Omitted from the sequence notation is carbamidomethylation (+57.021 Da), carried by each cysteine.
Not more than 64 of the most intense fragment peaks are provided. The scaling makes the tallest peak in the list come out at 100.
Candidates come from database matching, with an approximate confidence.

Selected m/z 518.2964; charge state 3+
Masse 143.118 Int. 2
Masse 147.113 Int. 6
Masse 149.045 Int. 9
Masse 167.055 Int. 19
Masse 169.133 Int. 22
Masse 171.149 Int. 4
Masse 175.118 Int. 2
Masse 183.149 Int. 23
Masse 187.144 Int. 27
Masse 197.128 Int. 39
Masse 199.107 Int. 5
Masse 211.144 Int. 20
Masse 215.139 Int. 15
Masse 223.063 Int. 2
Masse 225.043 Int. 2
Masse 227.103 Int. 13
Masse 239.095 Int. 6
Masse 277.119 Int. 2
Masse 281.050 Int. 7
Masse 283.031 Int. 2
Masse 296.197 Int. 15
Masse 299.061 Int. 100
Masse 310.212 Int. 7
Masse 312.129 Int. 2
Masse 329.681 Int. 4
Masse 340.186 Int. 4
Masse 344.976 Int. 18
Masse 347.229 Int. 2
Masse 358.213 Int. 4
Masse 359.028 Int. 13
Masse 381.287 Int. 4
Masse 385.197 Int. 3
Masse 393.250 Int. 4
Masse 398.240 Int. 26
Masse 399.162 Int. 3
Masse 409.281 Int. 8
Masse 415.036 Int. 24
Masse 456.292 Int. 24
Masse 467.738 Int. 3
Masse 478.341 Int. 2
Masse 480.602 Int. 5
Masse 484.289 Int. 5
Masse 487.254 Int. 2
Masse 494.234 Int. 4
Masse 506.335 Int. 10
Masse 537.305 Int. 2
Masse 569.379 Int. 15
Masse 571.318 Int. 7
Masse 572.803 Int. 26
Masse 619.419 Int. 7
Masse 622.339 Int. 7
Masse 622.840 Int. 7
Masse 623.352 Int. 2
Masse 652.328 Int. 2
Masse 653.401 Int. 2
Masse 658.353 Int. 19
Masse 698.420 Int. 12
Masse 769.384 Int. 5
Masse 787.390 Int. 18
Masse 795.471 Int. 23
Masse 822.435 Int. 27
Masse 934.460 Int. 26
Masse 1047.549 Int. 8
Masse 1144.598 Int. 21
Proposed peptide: LPVVPLFESSHSLK (99%)
Mass error: +0.8 ppm
Matched intensity: 38%
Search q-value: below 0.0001
Protein match: Phosphoenolpyruvate carboxylase (B9G79_15375, A0A1Z3NBK1)
Location: 447-460
Taxon: Bdellovibrio bacteriovorus
Neutral mass: 1551.867 Da
Residues the ladder does not order: S12-L13
Fragment matches: 572.80 y10^2 | 934.46 y8 | 183.15 a2 | 1144.60 y10 | 211.14 b2 | 658.35 y6 | 787.39 y7 | 296.20 internal PVV | 506.34 b5 | 409.28 b4 | 1047.55 y9 | 622.84 y11^2 iso1 | 622.34 y11^2 | 619.42 b6 | 310.21 b3 | 571.32 y5 | 147.11 y1 | 480.60 y13^3 | 769.38 y7-18 | 484.29 y4 | 358.21 internal PLF | 329.68 y6^2 | 381.29 a4 | 393.25 internal PVVP | 385.20 y7-18^2 | 399.16 internal SSHS | 467.74 y8^2 | 347.23 y3 | 487.25 internal PLFE | 653.40 internal PVVPLF | 478.34 a5 | 312.13 internal SSH

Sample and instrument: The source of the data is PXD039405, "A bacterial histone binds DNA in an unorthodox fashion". Recorded for this sample: organism: Bdellovibrio bacteriovorus; material: cells; extract: whole cell extract; method: Q Exactive, HCD, 120 min gradient. Digestion: trypsin. Fragmentation = HCD.